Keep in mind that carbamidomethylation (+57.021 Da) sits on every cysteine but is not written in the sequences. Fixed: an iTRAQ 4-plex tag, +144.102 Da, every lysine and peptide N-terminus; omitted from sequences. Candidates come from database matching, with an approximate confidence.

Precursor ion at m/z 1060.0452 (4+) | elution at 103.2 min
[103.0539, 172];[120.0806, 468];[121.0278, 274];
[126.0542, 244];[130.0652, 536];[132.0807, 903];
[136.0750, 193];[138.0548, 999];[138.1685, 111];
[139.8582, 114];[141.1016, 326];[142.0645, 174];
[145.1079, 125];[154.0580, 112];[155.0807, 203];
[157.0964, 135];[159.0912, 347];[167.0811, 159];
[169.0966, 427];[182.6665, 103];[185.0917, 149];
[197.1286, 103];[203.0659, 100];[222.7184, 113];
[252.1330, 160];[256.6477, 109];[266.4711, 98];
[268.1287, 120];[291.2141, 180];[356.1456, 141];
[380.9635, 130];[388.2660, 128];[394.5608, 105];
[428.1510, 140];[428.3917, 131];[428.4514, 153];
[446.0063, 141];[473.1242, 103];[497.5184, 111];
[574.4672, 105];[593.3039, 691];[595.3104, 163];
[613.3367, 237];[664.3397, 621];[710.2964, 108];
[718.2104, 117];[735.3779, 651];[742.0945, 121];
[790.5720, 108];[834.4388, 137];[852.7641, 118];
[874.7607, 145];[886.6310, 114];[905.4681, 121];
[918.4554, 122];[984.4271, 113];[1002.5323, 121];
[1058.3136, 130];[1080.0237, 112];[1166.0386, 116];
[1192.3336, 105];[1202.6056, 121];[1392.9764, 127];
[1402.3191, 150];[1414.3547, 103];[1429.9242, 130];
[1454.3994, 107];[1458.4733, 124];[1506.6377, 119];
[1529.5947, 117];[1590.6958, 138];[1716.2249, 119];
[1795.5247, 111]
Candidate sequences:
1. LPEEWSQWLGGSSWPGYVRPLPPAAIESPAVAAPAYSR [60%]
2. anything else [40%]
Precursor neutral mass: 4236.152 Da
Fragment matches: {"136.0750": "immonium Y", "145.1079": "cleaved tag", "159.0912": "immonium W", "356.1456": "int. PEE", "593.3039": "y5", "613.3367": "b4", "664.3397": "y6", "735.3779": "y7", "834.4388": "y8", "1002.5323": "y10"}

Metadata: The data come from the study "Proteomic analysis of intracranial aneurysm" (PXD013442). Taxon: Homo sapiens. Protein cleavage by trypsin. The measurements used LTQ Orbitrap as the mass spectrometer and HCD for fragmentation.